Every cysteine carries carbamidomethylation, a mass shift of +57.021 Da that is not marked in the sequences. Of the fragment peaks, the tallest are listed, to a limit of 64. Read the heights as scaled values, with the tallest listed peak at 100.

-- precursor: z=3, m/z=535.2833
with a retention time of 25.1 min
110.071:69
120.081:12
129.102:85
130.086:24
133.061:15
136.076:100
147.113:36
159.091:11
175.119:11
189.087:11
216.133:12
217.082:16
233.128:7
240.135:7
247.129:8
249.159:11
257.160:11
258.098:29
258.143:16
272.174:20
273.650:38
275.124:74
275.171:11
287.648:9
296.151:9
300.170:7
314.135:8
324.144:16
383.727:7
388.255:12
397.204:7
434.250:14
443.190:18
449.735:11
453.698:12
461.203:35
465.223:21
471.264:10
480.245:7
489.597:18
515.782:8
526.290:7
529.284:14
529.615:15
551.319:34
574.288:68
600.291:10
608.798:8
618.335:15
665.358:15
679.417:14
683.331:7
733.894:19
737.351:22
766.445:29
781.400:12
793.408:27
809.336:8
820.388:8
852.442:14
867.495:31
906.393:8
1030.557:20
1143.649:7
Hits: {"HHWLYTSKYLQK": 0.99}
Mods: none; Formula: C77H110N20O18; Precursor error: -1.6 ppm; Bonds covered: 11 of 11; Observed mass: 1602.828 Da; Order taken from the database: none
Peaks accounted for: imm(Y) = 136.076; y1-H2O = 129.102; b2 = 275.124; imm(H) = 110.071; b4 = 574.288; y1 = 147.113; b3 = 461.203; y4 = 551.319; y7 = 867.495; y6 = 766.445; y1-NH3 = 130.086; b5 = 737.351; internal-WL-CO = 272.174; y8 = 1030.557; y11^2 = 733.894; y11^3 = 489.597; b3-H2O = 443.190; internal-HW = 324.144; y2-NH3 = 258.143; p-H2O^3+i = 529.615; y10^2 = 665.358; y5 = 679.417; y7^2 = 434.250; p-H2O^3 = 529.284; y3 = 388.255; internal-SK = 216.133; imm(W) = 159.091; internal-TS = 189.087; y2 = 275.171; y2-H2O = 257.160; b9-NH3^2 = 600.291; internal-HW-CO = 296.151; b4^2 = 287.648; a2 = 247.129; b6-H2O = 820.388; y8^2 = 515.782; b9^2 = 608.798; internal-YTSK = 480.245; y9 = 1143.649; y6^2 = 383.727; internal-WL = 300.170

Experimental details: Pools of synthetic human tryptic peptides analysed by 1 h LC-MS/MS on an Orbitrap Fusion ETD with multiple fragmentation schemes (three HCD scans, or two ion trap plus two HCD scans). Sample details: run type: standard. The fragmentation method was HCD. Origin: chemical peptide synthesis.